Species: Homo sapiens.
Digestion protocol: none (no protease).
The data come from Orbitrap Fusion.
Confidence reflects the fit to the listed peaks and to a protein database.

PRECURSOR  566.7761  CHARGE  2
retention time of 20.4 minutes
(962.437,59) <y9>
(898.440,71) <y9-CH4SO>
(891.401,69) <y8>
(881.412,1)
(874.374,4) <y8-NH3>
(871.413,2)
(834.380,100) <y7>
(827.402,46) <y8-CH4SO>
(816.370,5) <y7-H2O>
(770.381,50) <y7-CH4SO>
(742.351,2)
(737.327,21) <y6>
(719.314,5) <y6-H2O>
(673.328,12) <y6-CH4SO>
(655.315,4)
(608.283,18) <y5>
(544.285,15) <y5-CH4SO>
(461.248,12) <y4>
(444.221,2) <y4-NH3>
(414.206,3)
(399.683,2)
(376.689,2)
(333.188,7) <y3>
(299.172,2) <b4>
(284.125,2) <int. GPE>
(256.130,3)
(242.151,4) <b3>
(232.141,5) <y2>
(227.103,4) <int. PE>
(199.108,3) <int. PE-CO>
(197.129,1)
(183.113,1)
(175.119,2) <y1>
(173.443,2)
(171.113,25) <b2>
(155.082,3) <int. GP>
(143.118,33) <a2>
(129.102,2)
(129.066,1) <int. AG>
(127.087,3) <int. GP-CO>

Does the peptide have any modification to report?
Yep: oxidation on M7.

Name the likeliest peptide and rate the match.
1) AVAGPEM[Oxidation]QTGR, probability 99%

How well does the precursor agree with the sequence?
Theory gives m/z 566.7744; the error is then +3.0 ppm.